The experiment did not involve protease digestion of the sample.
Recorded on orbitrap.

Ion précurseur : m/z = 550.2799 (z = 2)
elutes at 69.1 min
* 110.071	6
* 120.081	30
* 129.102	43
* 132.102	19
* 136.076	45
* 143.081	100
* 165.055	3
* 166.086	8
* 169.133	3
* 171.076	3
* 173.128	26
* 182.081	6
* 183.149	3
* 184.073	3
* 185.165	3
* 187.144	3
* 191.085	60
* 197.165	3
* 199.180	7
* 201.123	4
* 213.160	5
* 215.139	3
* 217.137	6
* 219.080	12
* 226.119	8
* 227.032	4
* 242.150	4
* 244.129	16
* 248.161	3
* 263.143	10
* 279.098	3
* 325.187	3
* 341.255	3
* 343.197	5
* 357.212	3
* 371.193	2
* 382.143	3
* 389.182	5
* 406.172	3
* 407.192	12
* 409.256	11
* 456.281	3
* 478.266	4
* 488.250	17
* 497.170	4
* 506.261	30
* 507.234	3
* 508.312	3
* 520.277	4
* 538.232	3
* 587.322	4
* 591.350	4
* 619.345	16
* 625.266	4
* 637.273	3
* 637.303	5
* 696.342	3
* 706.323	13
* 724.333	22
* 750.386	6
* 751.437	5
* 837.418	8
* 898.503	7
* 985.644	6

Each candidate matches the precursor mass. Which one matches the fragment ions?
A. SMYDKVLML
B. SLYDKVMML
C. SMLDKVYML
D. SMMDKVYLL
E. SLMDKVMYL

A; SMYDKVLML.

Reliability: secure
Fragment annotation: y_1 = 132.102, y_2 = 263.143, b_2 = 219.080, b_3 = 382.143, b_4 = 497.170, b_5 = 625.266, b_6 = 724.333, b_7 = 837.418, b_6-H2O = 706.323, a_2 = 191.085, a_6 = 696.342, internal KVL = 341.255, internal DKV = 343.197, internal YDK = 407.192, internal DKVL = 456.281, internal YDKV = 506.261, internal MYDK = 538.232, imm Y = 136.076